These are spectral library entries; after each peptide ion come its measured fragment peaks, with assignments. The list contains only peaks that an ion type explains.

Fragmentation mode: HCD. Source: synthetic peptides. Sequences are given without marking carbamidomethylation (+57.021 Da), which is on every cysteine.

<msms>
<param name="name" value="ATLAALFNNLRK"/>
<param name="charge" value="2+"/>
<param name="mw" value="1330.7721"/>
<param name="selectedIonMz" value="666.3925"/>
<masses>145.10 147.11 173.09 256.17 268.17 286.18 303.21 329.22 339.20 357.21 400.26 410.24 428.25 452.77 488.29 513.34 523.32 523.81 530.34 541.33 580.35 627.36 630.87 644.38 657.39 657.89 774.42 791.45 904.54 975.57 1046.61 1159.70</masses>
<heights>6 7 15 7 58 32 8 10 11 44 10 30 36 8 23 7 18 51 9 15 76 8 19 46 24 30 9 100 75 80 48 11</heights>
<ann>"a2" "y1" "b2" "LAA internal" "b3-H2O" "b3" "y2" "a4" "b4-H2O" "b4" "a5" "b5-H2O" "b5" "y7^2" "y8^2" "a6" "b6-H2O" "y9^2" "y4" "b6" "y10^2" "y5-NH3" "y11^2" "y5" "precursor-H2O^2" "precursor-NH3^2" "y6-NH3" "y6" "y7" "y8" "y9" "y10"</ann>
</msms>
Est. probability: 99%